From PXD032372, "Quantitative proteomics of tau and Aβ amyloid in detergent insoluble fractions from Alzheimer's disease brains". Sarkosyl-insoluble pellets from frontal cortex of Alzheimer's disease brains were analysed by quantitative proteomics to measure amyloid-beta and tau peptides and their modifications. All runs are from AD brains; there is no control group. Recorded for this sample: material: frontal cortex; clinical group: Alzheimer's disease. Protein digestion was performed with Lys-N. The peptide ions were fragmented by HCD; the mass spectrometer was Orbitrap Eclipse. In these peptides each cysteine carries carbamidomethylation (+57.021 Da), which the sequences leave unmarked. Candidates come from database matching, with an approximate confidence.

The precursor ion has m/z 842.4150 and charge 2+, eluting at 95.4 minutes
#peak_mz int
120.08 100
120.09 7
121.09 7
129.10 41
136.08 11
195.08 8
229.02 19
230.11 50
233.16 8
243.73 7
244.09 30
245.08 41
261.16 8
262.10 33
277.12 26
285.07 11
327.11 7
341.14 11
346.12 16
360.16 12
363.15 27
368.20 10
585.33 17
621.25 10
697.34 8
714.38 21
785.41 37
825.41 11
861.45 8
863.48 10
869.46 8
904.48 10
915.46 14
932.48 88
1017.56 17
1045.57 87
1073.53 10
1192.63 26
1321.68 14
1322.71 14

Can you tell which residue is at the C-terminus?
The residue is aspartate (D).

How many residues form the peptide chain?
Length: 15 residues.

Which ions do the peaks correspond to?
y2 = 262.10, y3 = 363.15, b6 = 585.33, b7 = 714.38, b8 = 785.41, b9 = 932.48, b10 = 1045.57, b11 = 1192.63, b12 = 1321.68, y2-H2O = 244.09, y2-NH3 = 245.08, y3-NH3 = 346.12, y5-H2O = 621.25, b4-NH3 = 368.20, b7-NH3 = 697.34, b9-NH3 = 915.46, a9 = 904.48, internal-TQ = 230.11, internal-FI-CO = 233.16, internal-FI = 261.16, internal-FE = 277.12, imm F = 120.08, imm F 13C = 121.09

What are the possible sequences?
KAANSLEAFIFETQD
Est. probability: 99%

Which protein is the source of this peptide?
Hypoxia up-regulated protein 1 (HYOU1, Q9Y4L1), residues 738 to 752.